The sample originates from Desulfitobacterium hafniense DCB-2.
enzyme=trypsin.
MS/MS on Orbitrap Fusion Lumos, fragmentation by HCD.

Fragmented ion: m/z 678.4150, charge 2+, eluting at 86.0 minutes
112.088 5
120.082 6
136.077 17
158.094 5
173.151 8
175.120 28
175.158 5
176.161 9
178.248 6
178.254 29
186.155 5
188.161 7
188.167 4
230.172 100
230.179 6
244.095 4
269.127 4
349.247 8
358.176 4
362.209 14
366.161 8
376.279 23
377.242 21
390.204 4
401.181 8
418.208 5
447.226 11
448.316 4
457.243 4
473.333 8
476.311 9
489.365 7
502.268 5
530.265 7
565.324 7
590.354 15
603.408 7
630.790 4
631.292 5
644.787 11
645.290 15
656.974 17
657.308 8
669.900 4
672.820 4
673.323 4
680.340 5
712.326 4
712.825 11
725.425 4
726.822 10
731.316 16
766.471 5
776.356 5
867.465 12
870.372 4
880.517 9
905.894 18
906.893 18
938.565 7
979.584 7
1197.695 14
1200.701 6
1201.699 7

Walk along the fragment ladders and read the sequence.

The precursor ion (m/z 678.4150, charge 2+) has a neutral mass of 1354.815 Da.

y series read C-terminus first; origin at water plus a proton (19.018):
y1 376.279: +357.261 = K(+229.16)
y2 489.365: +113.086 = L/I
y3 603.408: +114.043 = N
y4 766.471: +163.063 = Y
y5 880.517: +114.046 = N
y6 979.584: +99.067 = V
From the last y ion to the intact peptide (MH+): 376.24 = F with the terminal +229.16

b fragments, read from the N-terminus, starting with one proton (1.007):
b1 377.242: +376.235 = F with the terminal +229.16
b2 476.311: +99.069 = V
b3 590.354: +114.043 = N
b5 867.465: +277.111 = possibly N + Y
From the final b ion to the full peptide (MH+, water subtracted): 470.35 = possibly K(+229.16) + L/I

[TMT6plex]-FVNYNIK[TMT6plex] matches; calculated mass 1354.801 Da. These steps cannot tell L from I.

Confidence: 99%
Fragment ions: 120.082 -> imm F, 136.077 -> imm Y, 230.172 -> intact tag, 349.247 -> a1, 376.279 -> y1, 377.242 -> b1, 448.316 -> a2, 476.311 -> b2, 489.365 -> y2, 590.354 -> b3, 603.408 -> y3, 669.900 -> prec-NH3(2+), 766.471 -> y4, 867.465 -> b5, 880.517 -> y5, 979.584 -> y6